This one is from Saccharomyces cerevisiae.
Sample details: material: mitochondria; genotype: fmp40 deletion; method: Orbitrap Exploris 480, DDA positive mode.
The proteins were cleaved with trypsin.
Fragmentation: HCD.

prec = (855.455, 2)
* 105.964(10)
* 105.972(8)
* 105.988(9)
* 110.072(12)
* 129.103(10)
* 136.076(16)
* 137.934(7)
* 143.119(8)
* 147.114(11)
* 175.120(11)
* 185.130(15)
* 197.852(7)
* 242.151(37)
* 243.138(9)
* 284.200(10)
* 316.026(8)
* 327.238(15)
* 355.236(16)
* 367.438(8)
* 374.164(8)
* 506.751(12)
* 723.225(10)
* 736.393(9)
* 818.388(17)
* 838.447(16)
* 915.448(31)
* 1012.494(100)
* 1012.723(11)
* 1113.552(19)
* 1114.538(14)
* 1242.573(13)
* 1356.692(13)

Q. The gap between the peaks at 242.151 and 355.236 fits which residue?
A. The observed gap, 113.085, agrees with the residue mass of leucine or isoleucine (L/I), 113.084.

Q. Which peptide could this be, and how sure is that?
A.
1. ALGLLETPPPQESTEK [0.99]

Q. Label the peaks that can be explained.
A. 147.11 (y1), 818.39 (y7), 915.45 (y8), 1012.49 (y9), 506.75 (y9^2), 1113.55 (y10), 1242.57 (y11), 185.13 (b2), 242.15 (b3), 355.24 (b4), 129.10 (y1-18), 327.24 (a4), 284.20 (internal LGL)

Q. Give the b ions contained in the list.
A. b2, b3 and b4.

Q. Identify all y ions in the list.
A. y1, y7, y8, y9, y10 and y11.

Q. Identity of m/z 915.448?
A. m/z 915.448 is due to y8, that is, the last 8 residues (PPQESTEK), charge 1+.